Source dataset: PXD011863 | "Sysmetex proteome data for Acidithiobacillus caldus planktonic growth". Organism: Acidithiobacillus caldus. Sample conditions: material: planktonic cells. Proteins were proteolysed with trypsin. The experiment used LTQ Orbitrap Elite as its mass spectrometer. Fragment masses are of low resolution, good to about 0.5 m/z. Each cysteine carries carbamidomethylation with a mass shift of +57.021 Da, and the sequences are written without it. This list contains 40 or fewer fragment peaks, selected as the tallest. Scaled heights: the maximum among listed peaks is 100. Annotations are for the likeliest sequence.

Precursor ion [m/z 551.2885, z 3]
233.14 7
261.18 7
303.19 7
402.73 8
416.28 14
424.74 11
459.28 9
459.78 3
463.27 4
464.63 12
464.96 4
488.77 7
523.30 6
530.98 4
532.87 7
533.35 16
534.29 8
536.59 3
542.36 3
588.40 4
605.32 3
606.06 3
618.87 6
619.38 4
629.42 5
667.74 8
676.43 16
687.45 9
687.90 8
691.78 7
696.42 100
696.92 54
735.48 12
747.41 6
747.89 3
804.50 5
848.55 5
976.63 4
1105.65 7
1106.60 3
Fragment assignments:
mz,ion
303.19,y2+
416.28,y3+
676.43,y5+
804.50,y6+
402.73,y6++
532.87,y8++
696.42,y11++
261.18,b2+
588.40,b5+
735.48,b6+
848.55,b7+
424.74,b7++
976.63,b8+
488.77,b8++
1105.65,b9+
618.87,b10++
687.45,y11-H2O++
233.14,a2+
459.28,y7++ or a4+
1106.60,b9+ M+1
Assignment: FLPETFLQEMLQR - near certain
PTMs: none | Monoisotopic mass: 1650.8440 Da | Bonds covered: 8 of 12 | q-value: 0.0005 | Protein: Aspartate--tRNA(Asp/Asn) ligase (aspS, A0A1E7YMU7) | Organism: Acidithiobacillus caldus | Observed mass: 1650.844 Da | Residues whose order the peaks leave open: F1-L2, P3-T5, Q12-R13